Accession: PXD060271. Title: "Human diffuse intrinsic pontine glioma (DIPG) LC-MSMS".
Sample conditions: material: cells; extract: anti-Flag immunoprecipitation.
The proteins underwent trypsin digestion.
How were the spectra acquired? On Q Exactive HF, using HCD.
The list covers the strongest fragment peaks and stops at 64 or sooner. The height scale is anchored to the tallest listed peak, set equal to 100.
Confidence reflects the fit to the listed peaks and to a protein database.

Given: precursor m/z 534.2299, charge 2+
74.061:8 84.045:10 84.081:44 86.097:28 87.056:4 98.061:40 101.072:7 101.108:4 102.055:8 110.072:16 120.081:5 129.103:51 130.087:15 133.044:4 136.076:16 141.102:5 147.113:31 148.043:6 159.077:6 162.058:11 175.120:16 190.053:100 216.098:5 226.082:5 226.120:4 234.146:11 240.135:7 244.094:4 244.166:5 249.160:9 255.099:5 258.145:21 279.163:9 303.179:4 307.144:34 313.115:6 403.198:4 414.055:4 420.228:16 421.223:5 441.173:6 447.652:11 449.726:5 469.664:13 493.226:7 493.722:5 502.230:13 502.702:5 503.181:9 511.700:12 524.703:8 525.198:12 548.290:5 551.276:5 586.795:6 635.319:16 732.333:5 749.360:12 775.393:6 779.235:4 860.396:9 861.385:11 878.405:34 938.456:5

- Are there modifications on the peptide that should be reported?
  Yes, specifically acetylation on the N-terminus, oxidation on M1 and carbamidomethylation on C7.

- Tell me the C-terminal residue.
  K (lysine).

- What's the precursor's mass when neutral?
  The calculation (m/z − 1.00728) × 2 returns 1066.445 Da.

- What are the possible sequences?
  (ac)-M(ox)ENSQLC(cam)K (secure, 99%)

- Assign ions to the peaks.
  b1 (190.053), y1-H2O (129.103), imm(K-NH3) (84.081), y7 (878.405), y2 (307.144), y1 (147.113), imm(L/I) (86.097), y5 (635.319), y3 (420.228), y1-NH3 (130.087), p-CH4SO++ (502.230), y6 (749.360), y7-NH3 (861.385), a1 (162.058), imm(E-H2O) (84.045), y7-H2O (860.396), imm(E) (102.055), imm(Q) (101.072), EN-H2O internal (226.082), SQ internal (216.098), y4 (548.290), b2-CH4SO (255.099), y6-NH3 (732.333), imm(C(cam)) (133.044), y3-NH3 (403.198), imm(N) (87.056), imm(K) (101.108), EN internal (244.094)

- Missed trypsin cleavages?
  The peptide contains none.

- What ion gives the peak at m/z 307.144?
  m/z 307.144 is assigned as y2, that is, the last 2 residues (CK), charge 1+.

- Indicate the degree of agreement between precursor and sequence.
  The theoretical m/z is 534.2284, which gives an error of +2.7 ppm.

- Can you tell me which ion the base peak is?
  The ion observed at m/z 190.053 is b1. It represents the first residue (M), charge 1+.